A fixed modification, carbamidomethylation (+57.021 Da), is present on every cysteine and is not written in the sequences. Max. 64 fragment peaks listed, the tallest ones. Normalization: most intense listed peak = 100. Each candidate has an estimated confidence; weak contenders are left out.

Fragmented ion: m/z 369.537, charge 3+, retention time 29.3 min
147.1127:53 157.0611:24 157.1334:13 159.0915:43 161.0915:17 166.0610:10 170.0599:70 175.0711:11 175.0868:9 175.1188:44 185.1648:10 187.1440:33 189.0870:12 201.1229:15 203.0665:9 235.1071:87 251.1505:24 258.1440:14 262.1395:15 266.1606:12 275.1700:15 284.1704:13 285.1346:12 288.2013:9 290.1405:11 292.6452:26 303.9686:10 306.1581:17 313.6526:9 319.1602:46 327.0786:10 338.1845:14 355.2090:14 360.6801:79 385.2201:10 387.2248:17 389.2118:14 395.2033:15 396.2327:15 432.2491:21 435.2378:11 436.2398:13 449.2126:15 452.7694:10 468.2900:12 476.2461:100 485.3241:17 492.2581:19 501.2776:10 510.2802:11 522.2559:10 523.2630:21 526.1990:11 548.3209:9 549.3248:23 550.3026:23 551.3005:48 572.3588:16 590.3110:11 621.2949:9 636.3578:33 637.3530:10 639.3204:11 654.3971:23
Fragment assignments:
- 147.1127: y1
- 284.1704: y2
- 355.2090: y3
- 468.2900: y4
- 654.3971: y6
- 396.2327: y7^2
- 452.7694: y8^2
- 510.2802: y9^2
- 203.0665: b2
- 639.3204: b6
- 266.1606: y2-H2O
- 338.1845: y3-NH3
- 387.2248: y7-H2O^2
- 501.2776: y9-H2O^2
- 621.2949: b6-H2O
- 175.0711: a2
Matches: {"SDLHSVLAHK": 0.99}
PTMs: none
Chemical formula: C48H79N15O15
Cleavages seen: 8 of 9
Residues the ladder does not order: S5-V6

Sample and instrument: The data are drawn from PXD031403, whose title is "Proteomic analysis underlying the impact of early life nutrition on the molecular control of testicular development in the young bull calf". The specimen is from Bos taurus. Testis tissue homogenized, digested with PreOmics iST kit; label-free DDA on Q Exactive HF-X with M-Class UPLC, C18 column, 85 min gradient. Recorded for this sample: material: testes parenchyma. The protease used was trypsin. These are HCD spectra.